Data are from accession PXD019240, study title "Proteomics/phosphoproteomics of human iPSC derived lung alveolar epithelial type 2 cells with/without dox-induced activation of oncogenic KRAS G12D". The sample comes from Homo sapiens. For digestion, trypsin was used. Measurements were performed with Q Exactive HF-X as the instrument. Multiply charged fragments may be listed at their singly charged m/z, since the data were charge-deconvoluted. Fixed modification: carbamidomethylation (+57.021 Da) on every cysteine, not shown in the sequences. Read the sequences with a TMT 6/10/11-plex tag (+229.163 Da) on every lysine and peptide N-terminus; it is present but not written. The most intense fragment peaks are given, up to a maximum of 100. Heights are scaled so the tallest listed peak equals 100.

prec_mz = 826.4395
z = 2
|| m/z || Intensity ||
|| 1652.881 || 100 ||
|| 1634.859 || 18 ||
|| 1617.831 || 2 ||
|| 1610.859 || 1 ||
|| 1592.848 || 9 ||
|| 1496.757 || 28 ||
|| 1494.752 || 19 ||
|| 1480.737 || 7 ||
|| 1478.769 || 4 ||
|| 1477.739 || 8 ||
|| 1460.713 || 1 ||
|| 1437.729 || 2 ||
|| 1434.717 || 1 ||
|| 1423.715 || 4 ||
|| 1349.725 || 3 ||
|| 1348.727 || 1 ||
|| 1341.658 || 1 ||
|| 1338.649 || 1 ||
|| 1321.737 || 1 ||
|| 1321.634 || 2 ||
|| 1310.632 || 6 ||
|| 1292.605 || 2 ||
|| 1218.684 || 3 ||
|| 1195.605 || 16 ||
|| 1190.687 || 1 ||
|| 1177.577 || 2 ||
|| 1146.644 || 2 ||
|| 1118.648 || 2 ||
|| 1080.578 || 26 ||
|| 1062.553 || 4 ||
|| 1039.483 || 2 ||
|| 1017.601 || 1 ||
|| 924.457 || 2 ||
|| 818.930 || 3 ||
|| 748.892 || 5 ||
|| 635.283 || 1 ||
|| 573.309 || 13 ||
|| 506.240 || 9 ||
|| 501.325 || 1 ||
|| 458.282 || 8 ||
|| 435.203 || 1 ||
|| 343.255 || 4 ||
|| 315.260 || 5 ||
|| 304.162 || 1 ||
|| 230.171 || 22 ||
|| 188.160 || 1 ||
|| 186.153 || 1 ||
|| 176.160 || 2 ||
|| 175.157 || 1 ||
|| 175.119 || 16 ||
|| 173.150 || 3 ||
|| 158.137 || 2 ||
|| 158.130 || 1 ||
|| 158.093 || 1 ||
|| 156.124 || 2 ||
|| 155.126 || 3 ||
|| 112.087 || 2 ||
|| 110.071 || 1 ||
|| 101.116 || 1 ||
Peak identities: {"y1": 175.119, "y2": 304.162, "y3": 435.203, "y4": 506.240, "y5": 635.283, "b1": 343.255, "b2": 458.282, "b3": 573.309, "b5": 1017.601, "b6": 1146.644, "b8": 1348.727, "y1-17": 158.093, "y7-17": 1062.553, "y8-17": 1177.577, "y9-17": 1292.605, "a1": 315.260, "a6": 1118.648, "R-17 immonium": 112.087, "tag ion": 230.171}
Assignment: IDDSKEAMER (0.99)
Molecular formula: C63[13C]8H120N16[15N]2O24S
Monoisotopic mass: 1650.8653 Da
Mass error: -0.5 ppm
Bonds covered: 8 of 9
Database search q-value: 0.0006
Observed mass: 1650.864 Da
Order not fixed by the main ion series: S4-K5